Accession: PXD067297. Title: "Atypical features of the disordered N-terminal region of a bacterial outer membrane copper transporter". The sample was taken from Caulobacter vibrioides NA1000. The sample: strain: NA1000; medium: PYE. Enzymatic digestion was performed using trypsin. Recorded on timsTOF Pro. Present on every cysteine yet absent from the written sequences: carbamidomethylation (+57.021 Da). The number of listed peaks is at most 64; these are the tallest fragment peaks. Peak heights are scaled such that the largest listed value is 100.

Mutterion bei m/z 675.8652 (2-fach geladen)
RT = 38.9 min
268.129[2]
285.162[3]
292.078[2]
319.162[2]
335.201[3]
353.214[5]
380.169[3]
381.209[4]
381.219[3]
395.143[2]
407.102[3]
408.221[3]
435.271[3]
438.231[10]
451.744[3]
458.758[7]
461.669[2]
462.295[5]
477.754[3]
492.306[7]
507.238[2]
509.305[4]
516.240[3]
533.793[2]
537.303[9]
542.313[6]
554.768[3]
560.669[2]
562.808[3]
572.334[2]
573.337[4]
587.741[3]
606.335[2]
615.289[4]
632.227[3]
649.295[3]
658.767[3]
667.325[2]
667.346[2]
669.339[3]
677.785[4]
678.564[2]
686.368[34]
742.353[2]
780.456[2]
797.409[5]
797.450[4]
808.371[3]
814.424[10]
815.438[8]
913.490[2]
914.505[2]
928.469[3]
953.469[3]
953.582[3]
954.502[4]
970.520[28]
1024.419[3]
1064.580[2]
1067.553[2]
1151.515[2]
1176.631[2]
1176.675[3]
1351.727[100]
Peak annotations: 435.271 -> y3, 572.334 -> y4, 686.368 -> y5, 814.424 -> y6, 913.490 -> y7, 970.520 -> y8, 542.313 -> y9(2+), 268.129 -> b3, 381.209 -> b4, 438.231 -> b5, 537.303 -> b6, 1176.631 -> b11, 669.339 -> y5-NH3, 797.409 -> y6-NH3, 533.793 -> y9-NH3(2+), 509.305 -> a6, 667.346 -> precursor-NH3(2+), 380.169 -> QNH internal
Putative peptide: LN(-nh3)GIGVQNHFIR
Certainty: 70%
Measured neutral mass: 1349.716 Da